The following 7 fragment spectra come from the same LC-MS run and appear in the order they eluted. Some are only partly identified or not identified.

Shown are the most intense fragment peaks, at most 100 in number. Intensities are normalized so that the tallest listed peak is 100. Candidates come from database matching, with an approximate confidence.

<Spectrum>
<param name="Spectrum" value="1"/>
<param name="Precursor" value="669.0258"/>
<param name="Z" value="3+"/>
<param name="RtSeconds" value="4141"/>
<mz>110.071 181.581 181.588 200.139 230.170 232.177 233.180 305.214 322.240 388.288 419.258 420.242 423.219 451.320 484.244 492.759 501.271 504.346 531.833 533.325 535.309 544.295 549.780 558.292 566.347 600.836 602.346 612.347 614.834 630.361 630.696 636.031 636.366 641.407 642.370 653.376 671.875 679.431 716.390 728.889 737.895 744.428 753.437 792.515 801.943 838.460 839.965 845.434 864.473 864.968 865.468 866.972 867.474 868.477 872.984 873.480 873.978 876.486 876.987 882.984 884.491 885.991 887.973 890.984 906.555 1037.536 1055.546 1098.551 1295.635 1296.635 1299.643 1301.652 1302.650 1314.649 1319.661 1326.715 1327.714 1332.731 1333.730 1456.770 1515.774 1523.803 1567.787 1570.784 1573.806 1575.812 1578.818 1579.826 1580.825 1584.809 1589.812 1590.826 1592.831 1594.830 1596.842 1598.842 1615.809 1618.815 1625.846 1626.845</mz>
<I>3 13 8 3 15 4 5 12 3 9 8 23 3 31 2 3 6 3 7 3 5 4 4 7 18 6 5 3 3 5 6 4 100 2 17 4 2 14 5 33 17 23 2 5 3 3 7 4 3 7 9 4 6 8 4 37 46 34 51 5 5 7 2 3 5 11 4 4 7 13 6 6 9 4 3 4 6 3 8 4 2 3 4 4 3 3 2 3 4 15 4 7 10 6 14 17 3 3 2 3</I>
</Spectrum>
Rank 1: [TMTpro]-DIS[Phospho]NERNIIDK[TMTpro]
Reliability: 99%
Error: +0.9 ppm
Organism: Plasmodium falciparum
Order taken from the database: N4-E5
Fragment annotation: 451.320: y1, 566.347: y2, 679.431: y3, 792.515: y4, 906.555: y5, 531.833: y6^2, 653.376: y8^2, 420.242: b1, 533.325: b2, 744.428: y10-98^2, 602.346: b3-98, 716.390: b4-98, 845.434: b5-98, 501.271: b6-98^2, 558.292: b7-98^2, 614.834: b8-98^2, 1456.770: b10-98, 728.889: b10-98^2, 636.366: prec-98^3, 305.214: tag ion

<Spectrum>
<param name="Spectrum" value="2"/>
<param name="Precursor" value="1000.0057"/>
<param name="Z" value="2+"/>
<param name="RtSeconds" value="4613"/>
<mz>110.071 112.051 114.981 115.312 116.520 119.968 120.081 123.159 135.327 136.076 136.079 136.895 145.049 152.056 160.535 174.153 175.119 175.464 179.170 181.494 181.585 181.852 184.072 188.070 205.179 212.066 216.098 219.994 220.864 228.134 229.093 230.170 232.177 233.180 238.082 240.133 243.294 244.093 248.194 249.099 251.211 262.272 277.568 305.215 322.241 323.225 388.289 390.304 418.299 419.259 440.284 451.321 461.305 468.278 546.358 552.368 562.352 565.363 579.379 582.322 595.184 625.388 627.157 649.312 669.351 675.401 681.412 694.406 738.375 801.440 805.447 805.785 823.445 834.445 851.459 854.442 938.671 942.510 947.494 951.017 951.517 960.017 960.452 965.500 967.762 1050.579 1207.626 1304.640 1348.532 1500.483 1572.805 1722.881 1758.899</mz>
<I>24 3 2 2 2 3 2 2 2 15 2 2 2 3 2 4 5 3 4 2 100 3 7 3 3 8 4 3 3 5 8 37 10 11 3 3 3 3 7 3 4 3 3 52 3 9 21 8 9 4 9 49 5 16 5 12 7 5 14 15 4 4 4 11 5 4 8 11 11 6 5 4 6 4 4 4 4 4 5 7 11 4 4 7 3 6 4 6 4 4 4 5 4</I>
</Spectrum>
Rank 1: [TMTpro]-YNSS[Phospho]INLEDQK[TMTpro]
Reliability: 95%
Error: +0.6 ppm
Organism: Plasmodium falciparum
Order taken from the database: S4-I5, N6-L7
Fragment annotation: 451.321: y1, 579.379: y2, 694.406: y3, 823.445: y4, 1050.579: y6, 468.278: b1, 582.322: b2, 669.351: b3, 562.352: y2-17, 738.375: b4-98, 851.459: b5-98, 965.500: b6-98, 1207.626: b8-98, 440.284: a1, 951.017: prec-98^2, 136.076: immonium Y, 305.215: tag ion, 951.517: prec-98^2+i

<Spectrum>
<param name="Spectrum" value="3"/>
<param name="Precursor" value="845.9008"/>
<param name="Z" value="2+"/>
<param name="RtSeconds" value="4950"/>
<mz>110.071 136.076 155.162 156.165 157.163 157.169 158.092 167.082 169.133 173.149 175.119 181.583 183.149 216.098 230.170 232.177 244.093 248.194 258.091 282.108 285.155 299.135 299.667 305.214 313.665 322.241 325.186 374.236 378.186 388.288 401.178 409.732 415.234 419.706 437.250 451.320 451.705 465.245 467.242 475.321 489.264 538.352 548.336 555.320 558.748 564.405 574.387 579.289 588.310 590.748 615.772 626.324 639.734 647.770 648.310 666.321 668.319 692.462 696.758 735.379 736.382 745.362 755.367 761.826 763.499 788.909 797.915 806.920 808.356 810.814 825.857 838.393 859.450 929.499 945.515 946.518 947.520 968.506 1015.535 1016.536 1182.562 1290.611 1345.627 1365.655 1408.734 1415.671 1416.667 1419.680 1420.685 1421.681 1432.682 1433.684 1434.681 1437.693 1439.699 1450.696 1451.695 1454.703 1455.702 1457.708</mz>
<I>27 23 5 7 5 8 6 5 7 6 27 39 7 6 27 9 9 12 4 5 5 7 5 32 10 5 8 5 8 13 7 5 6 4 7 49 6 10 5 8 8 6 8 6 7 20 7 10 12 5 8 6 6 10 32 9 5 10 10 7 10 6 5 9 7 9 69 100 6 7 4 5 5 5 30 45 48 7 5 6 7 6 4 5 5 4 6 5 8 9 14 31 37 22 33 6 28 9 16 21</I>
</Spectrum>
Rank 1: [TMTpro]-C[Carbamidomethyl]NS[Phospho]PIFGINER
Reliability: 90%
Error: -0.0 ppm
Organism: Plasmodium falciparum
Order taken from the database: P4-I5, G7-E10
Fragment annotation: 175.119: y1, 588.310: y5, 735.379: y6, 945.515: y8, 465.245: b1, 579.289: b2, 158.092: y1-17, 401.178: y3-17, 648.310: b3-98, 745.362: b4-98, 437.250: a1, 305.214: tag ion

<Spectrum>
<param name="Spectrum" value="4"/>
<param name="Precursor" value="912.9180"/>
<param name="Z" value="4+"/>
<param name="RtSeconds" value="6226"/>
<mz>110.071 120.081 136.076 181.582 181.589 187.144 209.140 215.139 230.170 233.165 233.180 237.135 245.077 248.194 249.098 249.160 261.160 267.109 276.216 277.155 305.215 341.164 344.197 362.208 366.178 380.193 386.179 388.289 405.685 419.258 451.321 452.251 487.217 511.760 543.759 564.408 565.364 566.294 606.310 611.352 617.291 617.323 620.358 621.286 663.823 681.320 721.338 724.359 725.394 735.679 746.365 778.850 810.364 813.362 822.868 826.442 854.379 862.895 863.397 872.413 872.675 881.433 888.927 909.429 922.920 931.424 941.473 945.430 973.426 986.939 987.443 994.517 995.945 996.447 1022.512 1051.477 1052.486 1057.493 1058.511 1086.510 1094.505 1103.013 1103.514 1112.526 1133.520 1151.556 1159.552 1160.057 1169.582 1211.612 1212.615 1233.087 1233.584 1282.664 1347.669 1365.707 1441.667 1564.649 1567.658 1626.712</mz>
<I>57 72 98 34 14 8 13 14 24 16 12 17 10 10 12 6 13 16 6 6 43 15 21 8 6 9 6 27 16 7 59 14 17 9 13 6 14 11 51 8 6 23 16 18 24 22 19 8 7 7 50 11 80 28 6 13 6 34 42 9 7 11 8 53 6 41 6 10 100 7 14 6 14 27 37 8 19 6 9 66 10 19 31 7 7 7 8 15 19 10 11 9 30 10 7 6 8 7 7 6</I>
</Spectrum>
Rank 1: [TMTpro]-M[Oxidation]NDEYLFLTLEHVS[Phospho]DDDNRDTC[Carbamidomethyl]NK[TMTpro]
Reliability: 99%
Error: +0.6 ppm
Organism: Plasmodium falciparum
Order taken from the database: L8-S14, N18-R19
Fragment annotation: 451.321: y1, 565.364: y2, 725.394: y3, 826.442: y4, 941.473: y5, 1211.612: y7, 606.310: y7^2, 663.823: y8^2, 1441.667: y9, 721.338: y9^2, 778.850: y10^2, 452.251: b1, 566.294: b2, 681.320: b3, 810.364: b4, 973.426: b5, 1086.510: b6, 1233.584: b7, 813.362: y11-98^2, 862.895: y12-98^2, 931.424: y13-98^2, 995.945: y14-98^2, 1052.486: y15-98^2, 1103.013: y16-98^2, 1159.552: y17-98^2, 1233.087: y18-98^2, 617.323: b3-64, 746.365: b4-64, 909.429: b5-64, 1022.512: b6-64, 1169.582: b7-64, 1282.664: b8-64, 945.430: a5, 1058.511: a6, 187.144: internal LT-28, 209.140: internal HV-28, 215.139: internal LT, 233.165: internal LF-28, 237.135: internal HV, 245.077: internal DE, 249.098: internal EH-18, 249.160: internal YL-28, 261.160: internal LF, 267.109: internal EH, 277.155: internal YL, 344.197: internal FLT-18, 362.208: internal FLT, 366.178: internal EHV, 380.193: internal LEH, 386.179: internal DNR, 110.071: immonium H, 120.081: immonium F, 136.076: immonium Y, 305.215: tag ion, 863.397: y12-98^2+i, 996.447: y14-98^2+i, 1103.514: y16-98^2+i, 1160.057: y17-98^2+i, 1212.615: y7+i

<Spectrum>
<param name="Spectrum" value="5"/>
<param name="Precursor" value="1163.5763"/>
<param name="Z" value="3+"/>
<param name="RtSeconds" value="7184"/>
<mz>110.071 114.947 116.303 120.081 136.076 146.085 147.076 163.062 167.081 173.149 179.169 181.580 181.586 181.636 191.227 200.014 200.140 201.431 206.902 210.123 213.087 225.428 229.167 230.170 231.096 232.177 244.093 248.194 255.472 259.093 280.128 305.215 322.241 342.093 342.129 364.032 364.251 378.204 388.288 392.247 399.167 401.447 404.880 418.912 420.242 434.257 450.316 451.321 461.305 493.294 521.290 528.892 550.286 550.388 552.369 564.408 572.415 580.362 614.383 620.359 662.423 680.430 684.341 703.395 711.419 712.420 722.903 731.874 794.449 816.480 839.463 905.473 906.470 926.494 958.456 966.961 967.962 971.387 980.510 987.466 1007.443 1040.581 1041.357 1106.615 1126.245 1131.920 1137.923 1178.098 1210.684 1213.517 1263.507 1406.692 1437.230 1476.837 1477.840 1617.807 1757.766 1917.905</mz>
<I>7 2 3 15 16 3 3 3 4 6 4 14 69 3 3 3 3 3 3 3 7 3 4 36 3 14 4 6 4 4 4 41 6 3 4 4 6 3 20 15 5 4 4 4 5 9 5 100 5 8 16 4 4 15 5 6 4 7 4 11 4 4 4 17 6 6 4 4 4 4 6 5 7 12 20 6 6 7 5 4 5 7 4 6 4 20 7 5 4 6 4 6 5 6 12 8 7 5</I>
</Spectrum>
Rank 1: [TMTpro]-SEVT[Phospho]IEENRDNPEDGPLGLLSEC[Carbamidomethyl]VK[TMTpro]
Reliability: 90%
Error: +0.9 ppm
Organism: Plasmodium falciparum
Order taken from the database: T4-D14, G15-L20, E22-C23
Fragment annotation: 451.321: y1, 550.388: y2, 839.463: y4, 926.494: y5, 1476.837: y11, 392.247: b1, 521.290: b2, 620.359: b3, 703.395: b4-98, 816.480: b5-98, 364.251: a1, 493.294: a2, 342.129: internal PED, 305.215: tag ion

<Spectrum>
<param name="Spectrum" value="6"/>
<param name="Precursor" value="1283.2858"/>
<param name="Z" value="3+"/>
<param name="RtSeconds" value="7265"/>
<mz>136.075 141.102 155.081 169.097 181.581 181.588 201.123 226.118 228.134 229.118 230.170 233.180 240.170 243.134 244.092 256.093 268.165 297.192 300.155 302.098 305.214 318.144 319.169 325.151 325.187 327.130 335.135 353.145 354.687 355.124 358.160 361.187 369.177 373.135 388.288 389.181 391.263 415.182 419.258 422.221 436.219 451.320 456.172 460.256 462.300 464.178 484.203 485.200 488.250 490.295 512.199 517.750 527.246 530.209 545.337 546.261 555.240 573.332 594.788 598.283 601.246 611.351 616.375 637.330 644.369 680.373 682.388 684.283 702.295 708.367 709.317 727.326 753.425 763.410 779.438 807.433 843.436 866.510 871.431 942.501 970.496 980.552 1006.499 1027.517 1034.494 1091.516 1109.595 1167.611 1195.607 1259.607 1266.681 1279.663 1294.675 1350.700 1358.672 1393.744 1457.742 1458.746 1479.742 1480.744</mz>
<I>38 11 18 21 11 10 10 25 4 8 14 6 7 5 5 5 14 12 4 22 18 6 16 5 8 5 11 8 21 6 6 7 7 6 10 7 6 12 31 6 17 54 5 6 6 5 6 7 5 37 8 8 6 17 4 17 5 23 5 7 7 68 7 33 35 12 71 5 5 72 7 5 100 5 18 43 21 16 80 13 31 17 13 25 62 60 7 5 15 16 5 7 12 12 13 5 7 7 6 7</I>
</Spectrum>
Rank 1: [TMTpro]-NAM[Oxidation]AYYGPAVVTANGELDIEAS[Phospho]TENIAAC[Carbamidomethyl]K[TMTpro]
Reliability: 60%
Close rivals: [TMTpro]-NAM[Oxidation]AYYGPAVVTANGELDIEAST[Phospho]ENIAAC[Carbamidomethyl]K[TMTpro] (35%)
Organism: Plasmodium falciparum
Fragment annotation, assuming the first: 451.320: y1, 611.351: y2, 682.388: y3, 753.425: y4, 866.510: y5, 980.552: y6, 1109.595: y7, 419.258: b1, 490.295: b2, 637.330: b3, 708.367: b4, 871.431: b5, 1034.494: b6, 1091.516: b7, 1259.607: b9, 1358.672: b10, 1457.742: b11, 1279.663: y9-98, 1350.700: y10-98, 1479.742: y11-98, 573.332: b3-64, 644.369: b4-64, 807.433: b5-64, 970.496: b6-64, 1027.517: b7-64, 1195.607: b9-64, 1294.675: b10-64, 1393.744: b11-64, 391.263: a1, 462.300: a2, 680.373: a4, 843.436: a5, 1006.499: a6, 141.102: internal PA-28, 155.081: internal GP, 169.097: internal PA, 201.123: internal VT, 226.118: internal GPA, 228.134: internal NI, 229.118: internal LD, 243.134: internal EL, 244.092: internal EN, 268.165: internal PAV, 300.155: internal GEL, 318.144: internal YGP, 325.187: internal GPAV, 358.160: internal ELD, 389.181: internal YGPA, 415.182: internal GELD, 136.075: immonium Y, 305.214: tag ion, 1458.746: b11+i, 1480.744: y11-98+i

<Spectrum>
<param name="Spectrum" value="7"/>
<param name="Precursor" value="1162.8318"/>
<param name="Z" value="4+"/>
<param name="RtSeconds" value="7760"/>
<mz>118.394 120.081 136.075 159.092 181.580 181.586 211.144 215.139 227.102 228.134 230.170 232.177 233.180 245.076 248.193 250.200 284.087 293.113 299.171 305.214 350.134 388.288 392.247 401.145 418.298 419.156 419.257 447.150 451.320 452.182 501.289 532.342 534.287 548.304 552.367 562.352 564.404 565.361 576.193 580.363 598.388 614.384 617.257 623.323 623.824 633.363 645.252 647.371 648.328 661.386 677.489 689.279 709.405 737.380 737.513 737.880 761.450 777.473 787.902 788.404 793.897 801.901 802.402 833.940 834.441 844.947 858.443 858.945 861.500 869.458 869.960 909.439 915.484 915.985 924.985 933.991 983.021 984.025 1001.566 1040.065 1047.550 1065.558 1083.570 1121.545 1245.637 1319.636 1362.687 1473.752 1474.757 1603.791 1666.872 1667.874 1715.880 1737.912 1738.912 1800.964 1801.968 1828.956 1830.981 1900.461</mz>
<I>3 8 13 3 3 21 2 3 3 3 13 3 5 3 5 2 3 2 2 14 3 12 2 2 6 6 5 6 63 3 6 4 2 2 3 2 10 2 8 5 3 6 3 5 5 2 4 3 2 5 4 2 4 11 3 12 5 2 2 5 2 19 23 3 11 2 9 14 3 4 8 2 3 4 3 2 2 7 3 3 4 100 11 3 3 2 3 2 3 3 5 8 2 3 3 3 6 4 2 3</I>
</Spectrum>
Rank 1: [TMTpro]-NRPLTDEDLDELLPS[Phospho]EGYEIVQAPEEYEAIRNNK[TMTpro]
Reliability: 85%
Close rivals: [TMTpro]-NRPLTDEDLDELLPSEGY[Phospho]EIVQAPEEYEAIRNNK[TMTpro] (5%)
Error: +2.2 ppm
Organism: Plasmodium falciparum
Order taken from the database: R2-D6, E7-D8, L9-D10, P14-I20, V21-Q22, P24-N32
Fragment annotation, assuming the first: 451.320: y1, 565.361: y2, 1666.872: y11, 833.940: y11^2, 1737.912: y12, 869.458: y12^2, 983.021: y14^2, 419.257: b1, 1001.566: b6, 501.289: b6^2, 1245.637: b8, 623.323: b8^2, 1473.752: b10, 737.380: b10^2, 801.901: b11^2, 1715.880: b12, 858.443: b12^2, 1828.956: b13, 647.371: y8-18^2, 1474.757: y23-98^2, 1800.964: a13, 299.171: internal VQA, 350.134: internal EGY, 136.075: immonium Y, 305.214: tag ion, 623.824: b8^2+i, 737.880: b10^2+i, 802.402: b11^2+i, 858.945: b12^2+i, 869.960: y12^2+i, 1667.874: y11+i, 1738.912: y12+i, 1801.968: a13+i

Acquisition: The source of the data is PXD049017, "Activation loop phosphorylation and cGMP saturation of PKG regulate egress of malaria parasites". Source organism: Plasmodium falciparum 3D7. The study examines how stimulation loop phosphorylation (T695) and cGMP binding regulate the Plasmodium falciparum cGMP-dependent protein kinase PKG during egress. Schizonts from a PKG-GFP control line and rapamycin-treated T695A and T695E mutant lines were synchronised with compound 2, released for 15 minutes, and profiled by TMTpro 18-plex phosphoproteomics. All conditions are mixed in each run. The sample: strain: 3D7; material: schizonts; treatment: compound 2 for 2 h then washout for 15 min; extract: phosphopeptides (SMOAC TiO2 and Fe-NTA), high pH reversed-phase fraction; tmt mix: PKG-GFP control, pkg T695A and pkg T695E lines (rapamycin treated), 3 biological x 2 technical replicates; fraction: 4. The proteins underwent trypsin digestion. Mass spectrometer: Orbitrap Eclipse. Fragmentation method: HCD.